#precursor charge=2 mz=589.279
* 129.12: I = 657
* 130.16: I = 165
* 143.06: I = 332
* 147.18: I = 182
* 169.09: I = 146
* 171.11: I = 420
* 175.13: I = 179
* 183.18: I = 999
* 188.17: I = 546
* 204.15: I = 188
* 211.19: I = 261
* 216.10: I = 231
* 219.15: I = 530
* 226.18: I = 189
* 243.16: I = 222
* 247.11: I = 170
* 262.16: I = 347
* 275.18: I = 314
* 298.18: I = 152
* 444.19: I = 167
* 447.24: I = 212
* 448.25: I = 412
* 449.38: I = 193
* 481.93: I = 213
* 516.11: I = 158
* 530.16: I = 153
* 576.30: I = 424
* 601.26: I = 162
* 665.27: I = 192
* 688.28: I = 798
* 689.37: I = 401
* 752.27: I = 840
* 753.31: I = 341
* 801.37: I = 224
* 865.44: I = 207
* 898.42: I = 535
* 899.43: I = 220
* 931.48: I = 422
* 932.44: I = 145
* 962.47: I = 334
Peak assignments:
* 129.12 = y1-H2O
* 147.18 = y1
* 188.17 = a2
* 204.15 = y2
* 216.10 = b2
* 275.18 = y3
* 447.24 = y5
* 481.93 = y10++
* 665.27 = y7
* 752.27 = y8
* 753.31 = y8 M+1
* 865.44 = y9
* 962.47 = y10
Sequences that fit: {"NTPISAM[Oxidation]GDAGK": 0.99}
PTMs: oxidation on M7
Matched intensity: 34%
Bond coverage: 8 of 11
Source protein: MAP7 domain-containing protein 2 (Map7d2, A2AG50)
Neutral mass: 1176.543 Da
Order taken from the database: N1-T2, A6-M7, G8-D9

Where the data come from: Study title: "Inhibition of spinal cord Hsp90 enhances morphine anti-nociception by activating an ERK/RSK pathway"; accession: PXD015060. The sample was prepared from Mus musculus. The sample: material: spinal cord lysate; extract: SDS-PAGE gel slice, in-gel trypsin digest. Instrument used: Orbitrap Fusion Lumos. Fragment masses are of low resolution, good to about 0.5 m/z.